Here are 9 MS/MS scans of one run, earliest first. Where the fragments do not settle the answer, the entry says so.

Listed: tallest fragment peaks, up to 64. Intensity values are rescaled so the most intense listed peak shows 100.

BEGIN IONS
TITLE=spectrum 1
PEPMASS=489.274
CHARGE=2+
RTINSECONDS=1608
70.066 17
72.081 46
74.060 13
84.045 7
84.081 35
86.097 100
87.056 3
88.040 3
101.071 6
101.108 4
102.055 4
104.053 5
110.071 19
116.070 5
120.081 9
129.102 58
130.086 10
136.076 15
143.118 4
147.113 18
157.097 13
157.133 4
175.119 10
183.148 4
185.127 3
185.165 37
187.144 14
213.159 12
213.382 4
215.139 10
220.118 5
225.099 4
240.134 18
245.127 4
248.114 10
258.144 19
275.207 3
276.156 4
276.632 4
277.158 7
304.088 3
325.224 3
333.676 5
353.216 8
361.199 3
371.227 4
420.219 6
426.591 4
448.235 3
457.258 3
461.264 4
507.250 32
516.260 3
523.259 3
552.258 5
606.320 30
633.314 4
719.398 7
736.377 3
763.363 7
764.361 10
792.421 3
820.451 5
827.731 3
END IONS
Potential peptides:
  GVTLVSASSR at M+1 (confidence 0.99)
Formula: C40H73N13O15
Ions assigned: 72.081 (V immonium); 74.060 (T immonium); 86.097 (L/I immonium); 129.102 (a2+); 157.097 (b2+); 175.119 (y1+); 185.165 (int LV-CO); 187.144 (int TL-CO); 213.159 (int LV); 215.139 (int TL); 240.134 (b3-H2O+); 245.127 (y2-NH3+); 258.144 (b3+); 353.216 (b4-H2O+); 371.227 (b4+); 420.219 (y4+); 507.250 (y5+); 606.320 (y6+); 719.398 (y7+); 820.451 (y8+)

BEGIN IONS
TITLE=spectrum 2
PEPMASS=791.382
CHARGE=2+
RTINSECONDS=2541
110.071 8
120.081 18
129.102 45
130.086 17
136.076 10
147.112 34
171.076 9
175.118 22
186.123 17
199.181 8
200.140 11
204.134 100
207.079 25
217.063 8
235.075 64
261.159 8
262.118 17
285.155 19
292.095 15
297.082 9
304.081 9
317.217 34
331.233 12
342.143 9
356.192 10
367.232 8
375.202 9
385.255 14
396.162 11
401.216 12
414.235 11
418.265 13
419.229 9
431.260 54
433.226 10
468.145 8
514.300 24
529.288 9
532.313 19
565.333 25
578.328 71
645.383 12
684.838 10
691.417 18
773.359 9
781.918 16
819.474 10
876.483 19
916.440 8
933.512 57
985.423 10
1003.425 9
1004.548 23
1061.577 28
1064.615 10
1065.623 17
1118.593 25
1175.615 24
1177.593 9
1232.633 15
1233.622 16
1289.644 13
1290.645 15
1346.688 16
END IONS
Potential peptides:
  M(ox)SGGGGGGAGGQIFNIGK at M+1 (confidence 0.99)
Formula: C65H105N21O23S
Ions assigned: 120.081 (F immonium); 129.102 (y1-H2O+); 130.086 (y1-NH3+); 147.112 (y1+); 171.076 (b2-CH4SO+); 186.123 (y2-H2O+); 204.134 (y2+); 207.079 (a2+); 217.063 (b2-H2O+); 235.075 (b2+); 261.159 (int IF); 262.118 (int FN); 285.155 (int NIG); 292.095 (b3+); 317.217 (y3+); 342.143 (b5-CH4SO+); 356.192 (int GGQI); 375.202 (int IFN); 414.235 (y4-NH3+); 431.260 (y4+); 578.328 (y5+); 691.417 (y6+); 819.474 (y7+); 933.512 (y9+); 1003.425 (b13+); 1004.548 (y10+); 1061.577 (y11+); 1118.593 (y12+); 1175.615 (y13+); 1232.633 (y14+); 1346.688 (y16+)

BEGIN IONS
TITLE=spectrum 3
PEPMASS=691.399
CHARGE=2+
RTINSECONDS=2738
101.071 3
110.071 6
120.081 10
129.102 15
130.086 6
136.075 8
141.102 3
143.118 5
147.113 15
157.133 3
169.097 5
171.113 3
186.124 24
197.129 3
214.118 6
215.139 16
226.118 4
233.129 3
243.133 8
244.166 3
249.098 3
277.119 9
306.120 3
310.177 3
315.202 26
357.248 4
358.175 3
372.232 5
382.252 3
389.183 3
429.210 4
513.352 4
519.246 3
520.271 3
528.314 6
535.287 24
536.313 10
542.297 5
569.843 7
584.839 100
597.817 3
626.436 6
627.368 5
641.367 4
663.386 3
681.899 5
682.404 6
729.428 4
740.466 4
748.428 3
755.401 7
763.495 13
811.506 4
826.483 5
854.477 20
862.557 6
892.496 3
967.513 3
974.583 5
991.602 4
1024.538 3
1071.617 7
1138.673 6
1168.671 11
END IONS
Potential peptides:
  EIFEVHLRPIK at M+1 (confidence 0.90)
Formula: C65H105N17O16
Ions assigned: 110.071 (H immonium); 120.081 (F immonium); 129.102 (y1-H2O+); 130.086 (y1-NH3+); 147.113 (y1+); 215.139 (a2+); 243.133 (b2+); 357.248 (y3+); 382.252 (y6++); 513.352 (y4+); 519.246 (b4+); 569.843 (y9++); 626.436 (y5+); 681.899 (precursor-H2O++); 682.404 (precursor-H2O++ isotope); 763.495 (y6+); 862.557 (y7+); 974.583 (y8-NH3+); 991.602 (y8+); 1024.538 (b8+); 1138.673 (y9+)

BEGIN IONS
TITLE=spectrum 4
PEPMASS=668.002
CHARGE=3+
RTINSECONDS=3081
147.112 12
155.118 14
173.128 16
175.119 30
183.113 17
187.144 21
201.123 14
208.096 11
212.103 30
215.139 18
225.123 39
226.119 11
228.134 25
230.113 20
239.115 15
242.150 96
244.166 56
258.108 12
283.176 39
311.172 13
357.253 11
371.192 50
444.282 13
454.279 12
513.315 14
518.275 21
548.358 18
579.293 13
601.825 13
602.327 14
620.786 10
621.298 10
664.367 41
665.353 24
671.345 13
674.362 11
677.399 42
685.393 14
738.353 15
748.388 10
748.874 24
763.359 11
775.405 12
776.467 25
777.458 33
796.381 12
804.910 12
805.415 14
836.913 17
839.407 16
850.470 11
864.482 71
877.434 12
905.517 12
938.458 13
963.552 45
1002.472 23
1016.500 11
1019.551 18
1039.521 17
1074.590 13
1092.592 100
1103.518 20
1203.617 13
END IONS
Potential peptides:
  AGTVFALTHTYTGYPM(ox)VR at M+1 (confidence 0.99)
Formula: C91H137N23O26S
Ions assigned: 175.119 (y1+); 212.103 (b3-H2O+); 230.113 (b3+); 311.172 (b4-H2O+); 454.279 (y4-CH4SO+); 518.275 (y4+); 620.786 (y10++); 674.362 (y6-CH4SO+); 738.353 (y6+); 775.405 (y7-CH4SO+); 804.910 (y14-CH4SO++); 805.415 (y14-CH4SO++ isotope); 836.913 (y14++); 839.407 (y7+); 877.434 (y15-H2O++); 1002.472 (y8+); 1039.521 (y9-CH4SO+); 1103.518 (y9+)

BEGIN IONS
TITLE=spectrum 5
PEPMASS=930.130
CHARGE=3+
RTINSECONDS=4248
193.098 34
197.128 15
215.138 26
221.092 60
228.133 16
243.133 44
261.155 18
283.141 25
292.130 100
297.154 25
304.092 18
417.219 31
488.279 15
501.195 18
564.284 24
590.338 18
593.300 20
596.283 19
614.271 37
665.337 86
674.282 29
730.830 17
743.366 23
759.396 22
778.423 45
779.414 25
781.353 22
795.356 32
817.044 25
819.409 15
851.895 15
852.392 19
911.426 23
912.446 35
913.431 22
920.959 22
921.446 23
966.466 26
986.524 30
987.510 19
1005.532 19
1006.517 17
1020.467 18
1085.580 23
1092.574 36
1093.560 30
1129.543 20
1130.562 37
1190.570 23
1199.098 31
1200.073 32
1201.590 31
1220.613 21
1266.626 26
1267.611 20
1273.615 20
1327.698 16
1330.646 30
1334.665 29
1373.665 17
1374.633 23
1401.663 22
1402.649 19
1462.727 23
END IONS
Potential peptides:
  YFEPTHGGHSYAIELVEQIQNLNK at M+1 (confidence 0.70)
Ions assigned: 261.155 (y2+); 283.141 (a2+); 488.279 (y4+); 674.282 (b12++); 730.830 (b13++); 795.356 (b14++); 851.895 (b15++); 852.392 (b15++ isotope); 986.524 (y8+); 1085.580 (y9+); 1327.698 (y11+)

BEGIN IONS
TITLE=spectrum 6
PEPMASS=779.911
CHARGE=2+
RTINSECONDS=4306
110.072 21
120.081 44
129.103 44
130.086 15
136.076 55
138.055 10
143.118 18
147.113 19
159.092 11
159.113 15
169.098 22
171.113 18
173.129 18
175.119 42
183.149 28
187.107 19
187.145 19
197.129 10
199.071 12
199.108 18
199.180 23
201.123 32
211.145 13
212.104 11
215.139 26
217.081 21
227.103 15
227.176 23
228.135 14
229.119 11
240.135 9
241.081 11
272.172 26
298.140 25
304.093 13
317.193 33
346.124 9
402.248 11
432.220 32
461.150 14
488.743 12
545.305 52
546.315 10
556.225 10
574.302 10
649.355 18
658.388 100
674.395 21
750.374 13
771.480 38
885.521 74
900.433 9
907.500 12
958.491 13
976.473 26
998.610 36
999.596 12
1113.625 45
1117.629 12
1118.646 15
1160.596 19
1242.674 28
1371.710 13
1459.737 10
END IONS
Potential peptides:
  VSEEDLNILLDAAR at M+1 (confidence 0.99)
Formula: C66H112N18O25
Ions assigned: 159.113 (a2+); 169.098 (b2-H2O+); 175.119 (y1+); 187.107 (b2+); 199.071 (int SE-H2O); 199.180 (int IL-CO); 201.123 (int DL-CO); 217.081 (int SE); 227.176 (int IL); 228.135 (int LN); 229.119 (int DL); 298.140 (b3-H2O+); 317.193 (y3+); 346.124 (int SEE); 432.220 (y4+); 461.150 (int SEED); 545.305 (y5+); 658.388 (y6+); 771.480 (y7+); 885.521 (y8+); 900.433 (b8+); 1113.625 (y10+); 1242.674 (y11+); 1371.710 (y12+)

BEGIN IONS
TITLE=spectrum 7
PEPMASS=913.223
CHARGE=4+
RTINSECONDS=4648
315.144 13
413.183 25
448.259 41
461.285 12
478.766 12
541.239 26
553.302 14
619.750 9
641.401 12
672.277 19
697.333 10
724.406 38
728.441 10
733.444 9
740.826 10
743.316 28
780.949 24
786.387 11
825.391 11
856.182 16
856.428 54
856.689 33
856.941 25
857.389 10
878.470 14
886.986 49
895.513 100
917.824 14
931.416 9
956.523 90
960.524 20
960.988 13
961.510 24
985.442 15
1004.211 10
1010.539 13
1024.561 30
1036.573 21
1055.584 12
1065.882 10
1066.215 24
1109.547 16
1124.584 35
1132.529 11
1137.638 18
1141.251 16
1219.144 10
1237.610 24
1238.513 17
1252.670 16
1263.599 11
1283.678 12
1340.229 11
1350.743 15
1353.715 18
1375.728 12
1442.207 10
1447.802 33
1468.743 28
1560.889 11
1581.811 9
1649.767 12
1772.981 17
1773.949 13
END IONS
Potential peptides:
  NIPEWQMAIEFQNKFPDLPLINDPSHITGKR at M+1 (confidence 0.95)
Formula: C166H254N44O47S
Ions assigned: 315.144 (int WQ); 413.183 (int PEW); 448.259 (y8++); 461.285 (y4+); 541.239 (int PEWQ); 553.302 (int PLIND); 672.277 (int PEWQM); 724.406 (y13++); 743.316 (int PEWQMA); 780.949 (y14++); 856.428 (b14-H2O++); 886.986 (y16++); 895.513 (y8+); 960.524 (y17++); 1010.539 (y9+); 1024.561 (y18++); 1065.882 (y27+++); 1066.215 (y27+++ isotope); 1124.584 (y10+); 1141.251 (y29+++); 1219.144 (y21++); 1283.678 (y22++); 1340.229 (y23++); 1350.743 (y12+); 1375.728 (y24++); 1447.802 (y13+); 1560.889 (y14+); 1772.981 (y16+)

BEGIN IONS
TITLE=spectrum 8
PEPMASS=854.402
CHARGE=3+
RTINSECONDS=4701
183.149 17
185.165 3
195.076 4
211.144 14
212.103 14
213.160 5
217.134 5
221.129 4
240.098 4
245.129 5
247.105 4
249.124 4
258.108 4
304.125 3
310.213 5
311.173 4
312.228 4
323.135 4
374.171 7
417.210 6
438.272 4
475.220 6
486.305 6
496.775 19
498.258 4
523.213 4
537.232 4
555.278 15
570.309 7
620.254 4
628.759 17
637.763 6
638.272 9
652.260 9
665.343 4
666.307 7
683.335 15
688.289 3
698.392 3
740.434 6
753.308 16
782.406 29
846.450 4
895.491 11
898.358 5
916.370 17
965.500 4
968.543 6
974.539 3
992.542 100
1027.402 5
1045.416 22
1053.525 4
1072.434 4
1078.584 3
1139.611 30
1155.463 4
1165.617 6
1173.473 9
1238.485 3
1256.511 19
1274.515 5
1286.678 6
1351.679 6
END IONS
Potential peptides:
  TPFEYDYEQTFFPIVQGSTYK at M+1 (confidence 0.98)
Formula: C122H166N24O37
Ions assigned: 183.149 (int PI-CO); 185.165 (int IV-CO); 211.144 (int PI); 213.160 (int IV); 217.134 (int PF-CO); 221.129 (int TF-CO); 240.098 (int EQ-H2O); 245.129 (int PF); 249.124 (int TF); 258.108 (int EQ); 310.213 (int PIV); 374.171 (int PFE); 438.272 (int PIVQ); 475.220 (b4+); 496.775 (y9++); 498.258 (y4+); 537.232 (int PFEY); 555.278 (y5+); 570.309 (y10++); 652.260 (int PFEYD); 666.307 (y6-NH3+); 683.335 (y6+); 753.308 (b6+); 782.406 (y7+); 895.491 (y8+); 898.358 (b7-H2O+); 916.370 (b7+); 974.539 (y9-H2O+); 992.542 (y9+); 1027.402 (b8-H2O+); 1045.416 (b8+); 1139.611 (y10+); 1155.463 (b9-H2O+); 1173.473 (b9+); 1256.511 (b10-H2O+); 1274.515 (b10+); 1286.678 (y11+)

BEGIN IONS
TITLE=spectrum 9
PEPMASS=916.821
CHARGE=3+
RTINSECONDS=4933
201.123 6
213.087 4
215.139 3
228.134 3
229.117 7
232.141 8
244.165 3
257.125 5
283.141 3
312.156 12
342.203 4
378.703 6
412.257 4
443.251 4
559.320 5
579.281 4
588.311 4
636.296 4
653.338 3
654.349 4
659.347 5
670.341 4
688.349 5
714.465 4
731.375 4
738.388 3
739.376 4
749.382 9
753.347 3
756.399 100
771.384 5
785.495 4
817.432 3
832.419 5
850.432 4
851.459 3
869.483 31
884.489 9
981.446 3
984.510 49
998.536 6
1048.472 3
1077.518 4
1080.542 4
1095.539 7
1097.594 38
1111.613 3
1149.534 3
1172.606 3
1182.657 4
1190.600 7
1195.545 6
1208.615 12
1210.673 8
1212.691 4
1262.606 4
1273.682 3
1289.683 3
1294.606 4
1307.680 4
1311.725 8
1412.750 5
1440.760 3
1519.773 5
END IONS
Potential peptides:
  LSSYQGLTSTGIVETLLDLPANLEGR at M+1 (confidence 0.99)
Formula: C120H199N31O42
Ions assigned: 201.123 (b2+); 215.139 (int LT); 228.134 (int NL); 229.117 (int VE); 232.141 (y2+); 283.141 (int PAN); 342.203 (int IVE); 378.703 (y7++); 443.251 (int IVET); 579.281 (b5+); 588.311 (y5+); 636.296 (b6+); 659.347 (y6+); 731.375 (b7-H2O+); 738.388 (y7-H2O+); 739.376 (y7-NH3+); 749.382 (b7+); 756.399 (y7+); 832.419 (b8-H2O+); 850.432 (b8+); 869.483 (y8+); 984.510 (y9+); 1077.518 (b11-H2O+); 1095.539 (b11+); 1097.594 (y10+); 1190.600 (b12-H2O+); 1208.615 (b12+); 1210.673 (y11+); 1289.683 (b13-H2O+); 1307.680 (b13+); 1311.725 (y12+); 1440.760 (y13+); 1519.773 (b15-H2O+)

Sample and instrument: The sample was taken from Maribacter sp. MAR_2009_72. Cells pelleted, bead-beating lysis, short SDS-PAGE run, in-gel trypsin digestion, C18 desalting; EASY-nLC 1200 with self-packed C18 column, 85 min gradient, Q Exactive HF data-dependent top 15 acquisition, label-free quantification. Recorded for this sample: strain: MAR_2009_72 (DSM 29384); material: cells; medium: HaHa_100V with 0.3 g/L casamino acids; treatment: galactose; dose: 2 g/L; time: harvest at OD600 0.25. Proteolysis was carried out with trypsin. Precursors were fragmented using HCD; instrument: Q Exactive HF.